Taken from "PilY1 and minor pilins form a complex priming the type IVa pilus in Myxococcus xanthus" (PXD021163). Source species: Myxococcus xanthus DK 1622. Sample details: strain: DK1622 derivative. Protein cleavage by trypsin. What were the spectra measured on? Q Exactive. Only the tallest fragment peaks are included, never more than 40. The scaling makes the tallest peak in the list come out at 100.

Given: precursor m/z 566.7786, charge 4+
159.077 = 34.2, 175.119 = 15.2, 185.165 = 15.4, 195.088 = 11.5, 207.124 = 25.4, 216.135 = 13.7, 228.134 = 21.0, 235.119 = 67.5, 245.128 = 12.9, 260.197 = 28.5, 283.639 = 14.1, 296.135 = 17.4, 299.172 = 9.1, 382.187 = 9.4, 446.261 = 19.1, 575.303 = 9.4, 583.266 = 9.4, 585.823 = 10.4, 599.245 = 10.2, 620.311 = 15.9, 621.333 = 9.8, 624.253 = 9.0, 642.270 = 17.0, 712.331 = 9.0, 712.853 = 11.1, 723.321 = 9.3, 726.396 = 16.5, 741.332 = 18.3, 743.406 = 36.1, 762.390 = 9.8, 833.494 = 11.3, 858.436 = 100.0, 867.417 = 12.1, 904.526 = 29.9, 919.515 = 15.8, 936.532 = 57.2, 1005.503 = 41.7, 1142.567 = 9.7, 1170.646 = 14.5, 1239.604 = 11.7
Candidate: SATGHGMVVANPHFPWEGELK, 0.99
Modifications: none | Formula: C102H150N28O29S | Error: +0.4 ppm | Explained intensity: 62% | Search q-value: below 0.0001 | Protein: Penicillin acylase family protein (MXAN_2906, Q1D8A6) | Residues: 233-253 | Precursor neutral mass: 2263.085 Da | Residues the ladder does not order: S1-A2, T3-M7, A10-N11, P15-W16, G18-E19, L20-K21
Peaks accounted for: [(858.436, "y7"), (235.119, "PH internal"), (1005.503, "y8"), (159.077, "b2"), (260.197, "y2"), (207.124, "PH-CO internal"), (446.261, "y4"), (741.332, "b8"), (296.135, "TGH internal"), (642.270, "b7"), (620.311, "y10²⁺"), (245.128, "FP internal"), (1239.604, "y10"), (195.088, "GH internal"), (712.853, "y12²⁺"), (599.245, "PWEGE internal"), (762.390, "y13²⁺"), (1142.567, "y9"), (382.187, "PHF internal"), (575.303, "y5"), (723.321, "b8-H2O"), (624.253, "b7-H2O"), (712.331, "PWEGEL internal")]